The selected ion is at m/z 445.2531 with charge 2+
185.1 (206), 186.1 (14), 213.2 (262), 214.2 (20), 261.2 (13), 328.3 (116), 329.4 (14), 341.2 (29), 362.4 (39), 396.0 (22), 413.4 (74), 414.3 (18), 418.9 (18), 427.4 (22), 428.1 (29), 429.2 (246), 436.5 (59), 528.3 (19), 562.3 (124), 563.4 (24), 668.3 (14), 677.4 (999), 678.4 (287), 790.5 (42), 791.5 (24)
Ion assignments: 261.2 [y2], 362.4 [y3], 562.3 [y5], 677.4 [y6], 790.5 [y7], 396.0 [y7²⁺], 213.2 [b2], 328.3 [b3], 528.3 [b5], 185.1 [a2], 413.4 [a4], 436.5 [prec-H2O²⁺], 563.4 [y5 iso1], 678.4 [y6 iso1], 791.5 [y7 iso1]
Ranked matches:
1. VLDISTNK	high, 99%
Elemental formula: C38H68N10O14
Monoisotopic mass: 888.4916 Da
Intensity explained: 85%
Bond coverage: 5 of 7
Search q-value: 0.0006
Neutral mass: 888.492 Da

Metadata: Organisms in this study: Bathymodiolus thermophilus and Bathymodiolus azoricus. Sample details: material: gill tissue. For digestion, trypsin was used. Low-resolution MS/MS; allow 0.5 m/z on fragment masses.